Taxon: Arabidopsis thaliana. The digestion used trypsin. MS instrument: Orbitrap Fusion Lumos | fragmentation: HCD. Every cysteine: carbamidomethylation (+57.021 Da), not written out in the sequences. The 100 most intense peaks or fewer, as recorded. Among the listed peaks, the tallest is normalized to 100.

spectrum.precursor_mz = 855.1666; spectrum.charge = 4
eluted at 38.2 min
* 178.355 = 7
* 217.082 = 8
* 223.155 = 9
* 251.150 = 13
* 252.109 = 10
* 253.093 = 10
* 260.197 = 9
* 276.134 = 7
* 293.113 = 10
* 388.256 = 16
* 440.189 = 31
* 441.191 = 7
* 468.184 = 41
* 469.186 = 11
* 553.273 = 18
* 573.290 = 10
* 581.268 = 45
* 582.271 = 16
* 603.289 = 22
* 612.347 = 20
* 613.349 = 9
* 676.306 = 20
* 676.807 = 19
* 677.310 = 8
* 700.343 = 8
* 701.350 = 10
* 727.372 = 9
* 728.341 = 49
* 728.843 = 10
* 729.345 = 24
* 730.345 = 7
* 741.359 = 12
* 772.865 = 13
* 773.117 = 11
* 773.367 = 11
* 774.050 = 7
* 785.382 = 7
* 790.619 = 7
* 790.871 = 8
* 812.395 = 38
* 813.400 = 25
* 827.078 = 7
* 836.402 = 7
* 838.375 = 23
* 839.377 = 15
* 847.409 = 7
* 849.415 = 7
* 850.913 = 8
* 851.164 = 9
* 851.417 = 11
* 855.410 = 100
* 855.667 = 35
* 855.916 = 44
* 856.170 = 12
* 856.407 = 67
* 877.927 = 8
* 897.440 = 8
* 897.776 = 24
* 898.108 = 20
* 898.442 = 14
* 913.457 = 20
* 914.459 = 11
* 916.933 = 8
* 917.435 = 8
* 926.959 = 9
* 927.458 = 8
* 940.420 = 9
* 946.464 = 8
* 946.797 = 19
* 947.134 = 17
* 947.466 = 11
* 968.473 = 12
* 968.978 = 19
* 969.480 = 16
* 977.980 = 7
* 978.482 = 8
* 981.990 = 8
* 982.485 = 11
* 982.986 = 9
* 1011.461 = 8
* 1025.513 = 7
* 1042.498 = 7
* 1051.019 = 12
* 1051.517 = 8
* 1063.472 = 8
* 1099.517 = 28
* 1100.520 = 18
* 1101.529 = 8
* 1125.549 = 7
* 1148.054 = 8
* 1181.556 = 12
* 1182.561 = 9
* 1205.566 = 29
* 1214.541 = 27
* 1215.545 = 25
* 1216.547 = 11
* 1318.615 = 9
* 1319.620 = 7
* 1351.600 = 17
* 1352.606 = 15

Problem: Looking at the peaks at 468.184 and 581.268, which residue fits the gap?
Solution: The spacing of 113.084 matches leucine or isoleucine (L/I), whose residue mass is 113.084.

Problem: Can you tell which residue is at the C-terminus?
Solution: Lysine, K.

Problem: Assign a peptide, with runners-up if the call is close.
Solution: SENHLFPDAIGHHIQGVTIHDGEWDSHGAIK (prob. 99%)

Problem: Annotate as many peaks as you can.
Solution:
y2+ 260.197
y4+ 388.256
y6+ 612.347
y7+ 727.372
y8+ 913.457
y9+ 1042.498
y10+ 1099.517
y11+ 1214.541
y12+ 1351.600
y12++ 676.306
y18++ 981.990
y25+++ 897.440
y26+++ 946.464
b2+ 217.082
b4+ 468.184
b5+ 581.268
b6+ 728.341
b8+ 940.420
b9+ 1011.461
b11+ 1181.556
b12+ 1318.615
b17++ 926.959
y17-NH3++ 916.933
b18-H2O++ 968.473
b18-NH3++ 968.978
b19-NH3++ 1025.513
a4+ 440.189
a5+ 553.273
a6+ 700.343
precursor-NH3++++ 850.913
int. HL-CO 223.155
int. HL 251.150
int. NH 252.109
int. HD 253.093
a4+ isotope 441.191
b4+ isotope 469.186
b5+ isotope 582.271
y6+ isotope 613.349
y12++ isotope 676.807
y12++ 2nd isotope 677.310
b6+ isotope 729.345
b6+ 2nd isotope 730.345
precursor-NH3++++ isotope 851.164
precursor-NH3++++ 2nd isotope 851.417
y25+++ isotope 897.776
y25+++ 2nd isotope 898.108
y25+++ 3rd isotope 898.442
y8+ isotope 914.459
y17-NH3++ isotope 917.435
b17++ isotope 927.458
y26+++ isotope 946.797
y26+++ 2nd isotope 947.134
y26+++ 3rd isotope 947.466
b18-NH3++ isotope 969.480
y18++ isotope 982.485
y18++ 2nd isotope 982.986
y10+ isotope 1100.520
y10+ 2nd isotope 1101.529
b11+ isotope 1182.561
y11+ isotope 1215.545
y11+ 2nd isotope 1216.547
b12+ isotope 1319.620
y12+ isotope 1352.606